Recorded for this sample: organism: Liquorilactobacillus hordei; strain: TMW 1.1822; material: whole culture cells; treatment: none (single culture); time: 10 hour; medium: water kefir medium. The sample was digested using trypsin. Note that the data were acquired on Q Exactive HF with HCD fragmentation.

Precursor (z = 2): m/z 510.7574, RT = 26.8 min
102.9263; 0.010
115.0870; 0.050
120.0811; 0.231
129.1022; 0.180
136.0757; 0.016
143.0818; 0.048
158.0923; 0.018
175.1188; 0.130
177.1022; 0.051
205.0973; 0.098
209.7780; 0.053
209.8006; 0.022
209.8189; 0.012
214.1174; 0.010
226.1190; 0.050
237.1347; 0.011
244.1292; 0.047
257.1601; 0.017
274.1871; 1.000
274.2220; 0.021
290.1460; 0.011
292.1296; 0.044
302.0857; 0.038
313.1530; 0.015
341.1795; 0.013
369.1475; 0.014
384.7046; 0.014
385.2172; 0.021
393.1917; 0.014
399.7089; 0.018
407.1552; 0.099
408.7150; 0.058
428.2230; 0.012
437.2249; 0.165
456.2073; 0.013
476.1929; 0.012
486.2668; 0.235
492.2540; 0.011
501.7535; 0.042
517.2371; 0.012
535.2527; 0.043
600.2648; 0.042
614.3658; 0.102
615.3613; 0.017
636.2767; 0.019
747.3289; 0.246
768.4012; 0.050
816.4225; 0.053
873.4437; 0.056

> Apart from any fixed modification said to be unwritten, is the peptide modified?
No reportable modification.

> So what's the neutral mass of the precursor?
That works out to 1019.500 Da: (m/z − 1.00728) × 2.

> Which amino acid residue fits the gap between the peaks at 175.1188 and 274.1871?
A gap of 99.0683 fits valine (V), residue mass 99.0684.

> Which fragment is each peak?
immonium F	120.0811
y1-17	158.0923
y1	175.1188
a2	177.1022
b2	205.0973
DK internal	244.1292
y2-17	257.1601
y2	274.1871
b3	292.1296
DKP internal	341.1795
y7-18^2+	399.7089
b4	407.1552
y7^2+	408.7150
y8-18^2+	428.2230
y8^2+	437.2249
DKPD internal	456.2073
y4	486.2668
p-18^2+	501.7535
b5-18	517.2371
b5	535.2527
y5	614.3658
b7	747.3289
y7	816.4225
y8	873.4437

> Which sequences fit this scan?
FGSDKPDVR (99%)

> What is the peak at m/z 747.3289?
m/z 747.3289, ion b7, the first 7 residues (FGSDKPD), charge 1+.